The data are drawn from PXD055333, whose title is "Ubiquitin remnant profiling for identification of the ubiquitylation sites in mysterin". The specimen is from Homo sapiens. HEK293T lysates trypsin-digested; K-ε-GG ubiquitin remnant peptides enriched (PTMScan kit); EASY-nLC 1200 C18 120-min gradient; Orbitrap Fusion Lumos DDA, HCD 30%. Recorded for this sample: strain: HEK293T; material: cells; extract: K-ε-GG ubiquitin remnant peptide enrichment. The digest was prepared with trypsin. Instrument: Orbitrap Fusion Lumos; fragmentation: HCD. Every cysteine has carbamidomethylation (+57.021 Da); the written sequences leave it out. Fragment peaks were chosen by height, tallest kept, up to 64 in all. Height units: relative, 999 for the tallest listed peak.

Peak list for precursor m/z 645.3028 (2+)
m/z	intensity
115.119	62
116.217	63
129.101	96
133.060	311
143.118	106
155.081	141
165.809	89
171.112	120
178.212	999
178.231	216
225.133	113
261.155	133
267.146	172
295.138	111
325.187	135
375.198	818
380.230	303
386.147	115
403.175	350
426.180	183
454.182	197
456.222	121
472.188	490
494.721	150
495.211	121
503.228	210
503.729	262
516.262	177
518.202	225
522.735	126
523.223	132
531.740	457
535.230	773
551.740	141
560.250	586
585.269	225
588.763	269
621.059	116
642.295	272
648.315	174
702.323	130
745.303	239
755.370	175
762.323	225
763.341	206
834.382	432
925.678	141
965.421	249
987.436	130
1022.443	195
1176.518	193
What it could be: {"LGPGMADICK[GG]N": 0.99}
Modifications: a diglycine remnant of ubiquitin on K10 | Molecular formula: C52H88N16O18S2 | Explained intensity: 57% | Backbone bonds with an ion: 10 of 10 | Taxon: Homo sapiens | Measured neutral mass: 1288.591 Da | Termini: one end was not made by the enzyme
Peak annotations:
  375.198 y2
  535.230 y3
  560.250 y9++
  472.188 PGMAD internal
  834.382 y6
  403.175 CK[GG] internal
  133.060 y1
  642.295 b7
  588.763 y10++
  965.421 y7
  518.202 y3-NH3
  585.269 PGMADI internal
  763.341 y5
  1022.443 y8
  1176.518 y10
  516.262 ICK[GG] internal
  755.370 b8
  648.315 y4
  551.740 y9-NH3++
  155.081 GP internal
  325.187 b4
  456.222 b5
  171.112 b2
  143.118 a2